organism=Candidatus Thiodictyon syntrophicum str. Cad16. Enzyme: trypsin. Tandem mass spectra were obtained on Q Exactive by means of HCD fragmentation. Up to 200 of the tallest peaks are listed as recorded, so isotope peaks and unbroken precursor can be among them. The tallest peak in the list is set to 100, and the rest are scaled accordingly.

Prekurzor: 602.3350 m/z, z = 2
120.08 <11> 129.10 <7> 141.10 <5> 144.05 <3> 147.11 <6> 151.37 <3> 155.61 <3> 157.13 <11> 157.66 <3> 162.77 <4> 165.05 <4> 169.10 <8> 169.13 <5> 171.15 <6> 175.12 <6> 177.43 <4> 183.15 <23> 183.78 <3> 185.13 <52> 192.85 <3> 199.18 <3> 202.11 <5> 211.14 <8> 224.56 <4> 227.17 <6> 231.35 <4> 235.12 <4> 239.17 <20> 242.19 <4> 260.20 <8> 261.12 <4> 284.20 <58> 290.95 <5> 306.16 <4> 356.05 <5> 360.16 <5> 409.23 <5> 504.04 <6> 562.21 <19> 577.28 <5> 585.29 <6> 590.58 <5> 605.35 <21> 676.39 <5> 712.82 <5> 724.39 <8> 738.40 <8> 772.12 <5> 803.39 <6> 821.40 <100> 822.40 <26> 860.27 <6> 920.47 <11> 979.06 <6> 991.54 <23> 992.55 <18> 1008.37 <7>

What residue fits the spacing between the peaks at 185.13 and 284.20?
The observed gap, 99.07, agrees with the residue mass of valine (V), 99.07.

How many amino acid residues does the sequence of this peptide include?
A total of 11 residues.

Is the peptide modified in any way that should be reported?
No, none to report.

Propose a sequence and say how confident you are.
LAVVPFDSDLK
Estimated confidence: very strong

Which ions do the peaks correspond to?
821.40 = y7, 284.20 = b3, 185.13 = b2, 822.40 = y7+i, 562.21 = internal PFDSD, 120.08 = immonium F, 157.13 = a2, 920.47 = y8, 260.20 = y2, 129.10 = y1-H2O, 803.39 = y7-H2O, 147.11 = y1, 360.16 = internal PFD, 577.28 = y5, 242.19 = y2-H2O

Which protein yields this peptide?
Carbonate dehydratase (THSYN_18100, A0A2K8UAR5), residues 662 to 672.

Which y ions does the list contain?
y1, y2, y5, y7 and y8.

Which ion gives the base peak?
m/z 821.40 represents y7, namely the last 7 residues (PFDSDLK), charge 1+.